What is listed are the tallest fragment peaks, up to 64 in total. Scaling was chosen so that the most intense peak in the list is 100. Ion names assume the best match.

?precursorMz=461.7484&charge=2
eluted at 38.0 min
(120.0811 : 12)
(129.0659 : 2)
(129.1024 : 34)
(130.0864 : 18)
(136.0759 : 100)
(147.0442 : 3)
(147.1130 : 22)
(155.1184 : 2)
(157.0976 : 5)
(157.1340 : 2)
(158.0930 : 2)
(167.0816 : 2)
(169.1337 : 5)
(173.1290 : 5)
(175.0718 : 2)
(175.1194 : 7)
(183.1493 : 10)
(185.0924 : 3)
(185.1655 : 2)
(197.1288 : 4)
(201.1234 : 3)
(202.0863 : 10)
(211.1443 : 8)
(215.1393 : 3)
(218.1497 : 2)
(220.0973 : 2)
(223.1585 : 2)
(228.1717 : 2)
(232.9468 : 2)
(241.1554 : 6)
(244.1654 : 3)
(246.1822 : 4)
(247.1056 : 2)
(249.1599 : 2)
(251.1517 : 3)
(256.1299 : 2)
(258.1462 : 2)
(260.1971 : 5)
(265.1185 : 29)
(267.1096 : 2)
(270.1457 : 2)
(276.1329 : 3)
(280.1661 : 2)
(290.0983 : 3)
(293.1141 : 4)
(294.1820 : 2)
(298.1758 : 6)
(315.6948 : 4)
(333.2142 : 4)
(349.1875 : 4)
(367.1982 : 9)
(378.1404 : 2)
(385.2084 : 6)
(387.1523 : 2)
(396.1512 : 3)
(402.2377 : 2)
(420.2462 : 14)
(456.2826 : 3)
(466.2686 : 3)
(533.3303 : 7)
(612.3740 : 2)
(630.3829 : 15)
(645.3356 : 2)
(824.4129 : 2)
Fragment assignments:
- y1-18, 129.1024
- y1-17, 130.0864
- imm. Y, 136.0759
- y1, 147.1130
- int(LS-28), 173.1290
- int(SS), 175.0718
- int(PL-28), 183.1493
- int(LS), 201.1234
- int(PL), 211.1443
- y2-18, 228.1717
- y2, 246.1822
- a2, 265.1185
- int(PLS-18), 280.1661
- b2, 293.1141
- int(PLS), 298.1758
- y6^2+, 315.6948
- y3, 333.2142
- int(PLSS), 385.2084
- y4-18, 402.2377
- y4, 420.2462
- y5, 533.3303
- y6-18, 612.3740
- y6, 630.3829
Top hit: YEPLSSVK
Reliability: high, 99%
Not ruled out: none close
Theoretical neutral mass: 921.4807 Da
Mass error: +1.6 ppm
Explained intensity: 69%
Bonds covered: 6 of 7
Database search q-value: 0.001
Taxon: Treponema denticola

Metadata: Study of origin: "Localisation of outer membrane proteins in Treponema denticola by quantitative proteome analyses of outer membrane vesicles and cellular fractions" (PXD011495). Species sampled: Treponema denticola ATCC 35405. Experimental condition: strain: ATCC 35405. Digest: trypsin. The instrument was Q Exactive, and the fragmentation method was HCD.